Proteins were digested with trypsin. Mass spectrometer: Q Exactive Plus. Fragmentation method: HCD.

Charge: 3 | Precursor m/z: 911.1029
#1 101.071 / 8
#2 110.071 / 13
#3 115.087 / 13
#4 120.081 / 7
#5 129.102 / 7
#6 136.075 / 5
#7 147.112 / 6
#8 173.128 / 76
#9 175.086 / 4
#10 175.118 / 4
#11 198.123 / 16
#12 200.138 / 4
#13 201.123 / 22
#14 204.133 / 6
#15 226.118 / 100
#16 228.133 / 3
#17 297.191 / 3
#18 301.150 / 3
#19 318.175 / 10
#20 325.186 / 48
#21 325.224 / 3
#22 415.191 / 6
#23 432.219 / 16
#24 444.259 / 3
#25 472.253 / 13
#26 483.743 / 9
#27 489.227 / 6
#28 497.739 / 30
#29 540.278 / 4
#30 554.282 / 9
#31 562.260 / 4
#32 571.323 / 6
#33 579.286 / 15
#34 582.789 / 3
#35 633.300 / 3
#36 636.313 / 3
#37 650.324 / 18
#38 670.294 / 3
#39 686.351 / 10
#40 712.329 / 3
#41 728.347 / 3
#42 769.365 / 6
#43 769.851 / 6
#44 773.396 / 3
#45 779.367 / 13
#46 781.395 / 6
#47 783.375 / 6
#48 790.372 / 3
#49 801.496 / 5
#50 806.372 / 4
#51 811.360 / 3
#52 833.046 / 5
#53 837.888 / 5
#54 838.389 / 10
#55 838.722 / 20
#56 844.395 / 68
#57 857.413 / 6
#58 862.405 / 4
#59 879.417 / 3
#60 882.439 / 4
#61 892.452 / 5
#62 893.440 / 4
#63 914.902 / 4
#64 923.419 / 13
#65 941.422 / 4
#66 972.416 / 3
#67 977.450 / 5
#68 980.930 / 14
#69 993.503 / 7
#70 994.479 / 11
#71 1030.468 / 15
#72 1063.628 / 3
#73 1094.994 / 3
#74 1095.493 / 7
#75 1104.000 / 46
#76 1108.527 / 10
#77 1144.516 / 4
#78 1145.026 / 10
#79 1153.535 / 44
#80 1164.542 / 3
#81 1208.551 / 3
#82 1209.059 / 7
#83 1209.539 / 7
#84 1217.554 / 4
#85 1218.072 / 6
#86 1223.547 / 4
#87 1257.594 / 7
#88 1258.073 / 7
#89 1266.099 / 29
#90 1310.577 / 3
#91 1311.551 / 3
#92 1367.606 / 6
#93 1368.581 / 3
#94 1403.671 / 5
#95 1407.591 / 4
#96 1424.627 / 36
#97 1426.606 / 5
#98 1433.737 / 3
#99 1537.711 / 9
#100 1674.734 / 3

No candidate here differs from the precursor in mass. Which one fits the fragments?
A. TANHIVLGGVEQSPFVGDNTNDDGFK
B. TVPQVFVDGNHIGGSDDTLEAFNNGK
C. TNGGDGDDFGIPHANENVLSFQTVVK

B fits best. Match counts for b and y ions: 1 for A, 25 for B and 2 for C.

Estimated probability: 99%
Interpreted peaks:
m/z 101.07: Q immonium
m/z 110.07: H immonium
m/z 120.08: F immonium
m/z 129.10: y1-H2O
m/z 147.11: y1
m/z 173.13: a2
m/z 198.12: int(PQ-CO)
m/z 200.14: int(QV-CO)
m/z 201.12: b2
m/z 204.13: y2
m/z 226.12: int(PQ)
m/z 228.13: int(QV)
m/z 301.15: y3-NH3
m/z 318.18: y3
m/z 325.19: int(VPQ)
m/z 415.19: y4-NH3
m/z 432.22: y4
m/z 472.25: int(PQVF)
m/z 562.26: y5-NH3
m/z 571.32: int(PQVFV)
m/z 579.29: y5
m/z 633.30: y6-NH3
m/z 650.32: y6
m/z 686.35: int(PQVFVD)
m/z 769.37: y15++
m/z 779.37: y7
m/z 837.89: y16++
m/z 838.39: y16++ isotope
m/z 844.40: y24+++
m/z 892.45: y8
m/z 914.90: y18-NH3++
m/z 923.42: y18++
m/z 972.42: y19-NH3++
m/z 980.93: y19++
m/z 993.50: y9
m/z 1030.47: y20++
m/z 1094.99: y21-H2O++
m/z 1095.49: y21-NH3++
m/z 1104.00: y21++
m/z 1108.53: y10
m/z 1145.03: y22-NH3++
m/z 1153.54: y22++
m/z 1208.55: y23-H2O++
m/z 1209.06: y23-NH3++
m/z 1217.55: y23++
m/z 1223.55: y11
m/z 1266.10: y24++
m/z 1310.58: y12
m/z 1367.61: y13
m/z 1407.59: y14-NH3
m/z 1424.63: y14
m/z 1537.71: y15